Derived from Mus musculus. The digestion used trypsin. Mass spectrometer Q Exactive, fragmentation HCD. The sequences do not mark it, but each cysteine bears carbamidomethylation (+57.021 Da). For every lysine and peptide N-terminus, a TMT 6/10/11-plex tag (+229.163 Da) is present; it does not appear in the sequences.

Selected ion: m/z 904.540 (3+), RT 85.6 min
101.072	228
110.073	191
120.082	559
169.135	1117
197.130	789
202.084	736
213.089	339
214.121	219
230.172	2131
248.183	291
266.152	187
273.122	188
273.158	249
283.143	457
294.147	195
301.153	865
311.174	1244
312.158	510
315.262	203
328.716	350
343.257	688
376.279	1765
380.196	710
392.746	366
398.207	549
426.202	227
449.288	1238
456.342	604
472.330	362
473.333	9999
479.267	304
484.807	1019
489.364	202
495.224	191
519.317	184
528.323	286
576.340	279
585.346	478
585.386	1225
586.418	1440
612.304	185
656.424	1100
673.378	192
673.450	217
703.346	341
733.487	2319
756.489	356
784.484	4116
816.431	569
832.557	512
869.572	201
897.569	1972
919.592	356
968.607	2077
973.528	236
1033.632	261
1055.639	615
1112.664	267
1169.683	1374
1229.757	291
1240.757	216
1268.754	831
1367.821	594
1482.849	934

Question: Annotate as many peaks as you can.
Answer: 101.072 imm. Q, 120.082 imm. F, 169.135 int(PV-CO), 197.130 int(PV), 202.084 int(NS), 213.089 int(DP), 214.121 int(VN), 230.172 tag ion, 273.122 int(ASGG), 283.143 int(VNS-H2O), 301.153 int(VNS), 311.174 int(PVN), 312.158 int(VDP), 315.262 a1, 343.257 b1, 376.279 y1, 398.207 int(PVNS), 426.202 int(DPVN), 456.342 b2, 473.333 y2, 585.386 b3, 586.418 y3, 656.424 b4, 733.487 y4, 756.489 a5, 784.484 b5, 832.557 y5, 869.572 a6, 897.569 b6, 919.592 y6, 968.607 b7, 1033.632 y7, 1055.639 b8, 1112.664 b9, 1169.683 b10, 1229.757 y9, 1240.757 a11, 1268.754 b11, 1367.821 b12, 1482.849 b13

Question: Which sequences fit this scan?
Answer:
1. LLEAQLASGGVVDPVNSVFLPK (90%)

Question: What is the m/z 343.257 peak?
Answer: Ion b1 is the peak at m/z 343.257: the first residue (L), charge 1+.